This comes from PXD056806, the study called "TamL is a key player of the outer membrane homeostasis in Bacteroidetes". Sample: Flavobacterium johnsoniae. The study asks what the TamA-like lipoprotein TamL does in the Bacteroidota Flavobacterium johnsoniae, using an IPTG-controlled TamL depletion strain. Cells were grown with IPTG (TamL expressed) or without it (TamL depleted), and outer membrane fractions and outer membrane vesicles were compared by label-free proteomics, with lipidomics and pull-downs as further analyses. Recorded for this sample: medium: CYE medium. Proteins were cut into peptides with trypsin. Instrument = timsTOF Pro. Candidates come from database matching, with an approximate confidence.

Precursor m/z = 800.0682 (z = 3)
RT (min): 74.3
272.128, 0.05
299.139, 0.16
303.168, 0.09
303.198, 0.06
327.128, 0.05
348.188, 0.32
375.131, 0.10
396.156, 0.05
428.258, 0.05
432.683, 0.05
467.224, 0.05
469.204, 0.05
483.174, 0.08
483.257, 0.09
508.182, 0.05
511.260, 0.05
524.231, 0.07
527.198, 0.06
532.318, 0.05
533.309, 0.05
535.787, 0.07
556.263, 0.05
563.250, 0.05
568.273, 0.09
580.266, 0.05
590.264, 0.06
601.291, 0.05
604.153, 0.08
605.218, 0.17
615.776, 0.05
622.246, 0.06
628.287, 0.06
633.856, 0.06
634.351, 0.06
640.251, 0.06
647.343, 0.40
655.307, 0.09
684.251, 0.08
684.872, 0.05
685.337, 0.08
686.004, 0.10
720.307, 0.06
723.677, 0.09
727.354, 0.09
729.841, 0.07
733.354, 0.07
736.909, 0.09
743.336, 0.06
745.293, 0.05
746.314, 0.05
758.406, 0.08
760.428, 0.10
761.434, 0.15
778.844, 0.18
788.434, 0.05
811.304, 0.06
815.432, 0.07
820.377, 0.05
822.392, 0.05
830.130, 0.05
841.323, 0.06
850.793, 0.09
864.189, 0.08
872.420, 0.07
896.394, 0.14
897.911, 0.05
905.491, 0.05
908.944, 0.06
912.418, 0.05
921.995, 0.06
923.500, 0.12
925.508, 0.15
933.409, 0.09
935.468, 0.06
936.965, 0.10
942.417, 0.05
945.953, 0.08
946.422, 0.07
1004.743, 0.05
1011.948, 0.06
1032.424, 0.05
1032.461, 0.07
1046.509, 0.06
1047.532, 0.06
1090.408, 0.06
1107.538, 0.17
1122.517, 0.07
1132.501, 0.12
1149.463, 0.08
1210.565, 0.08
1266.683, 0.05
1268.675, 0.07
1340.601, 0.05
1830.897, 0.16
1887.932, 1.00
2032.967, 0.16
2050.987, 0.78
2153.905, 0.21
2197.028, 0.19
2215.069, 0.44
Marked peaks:
m/z 532.318: y5
m/z 647.343: y6
m/z 760.428: y7
m/z 923.500: y8
m/z 535.787: y9²⁺
m/z 1266.683: y11
m/z 633.856: y11²⁺
m/z 1830.897: y16
m/z 1887.932: y17
m/z 2050.987: y18
m/z 1107.538: y19²⁺
m/z 348.188: b3
m/z 511.260: b4
m/z 568.273: b5
m/z 655.307: b6
m/z 1132.501: b10
m/z 905.491: y8-H2O
m/z 935.468: y17-H2O²⁺
m/z 2032.967: y18-H2O
m/z 2197.028: y19-NH3
m/z 483.257: a4
Putative IDs:
- LAYYGSDNFTPVFYLN[+0.9840]GATKR (90%)
Mods: deamidation on N16
Monoisotopic mass: 2397.1641 Da
Error: +7.8 ppm
Share of listed intensity explained: 40%
Species: Flavobacterium johnsoniae
Residues whose order the peaks leave open: L1-A2, D7-T10, P11-V12, G17-R21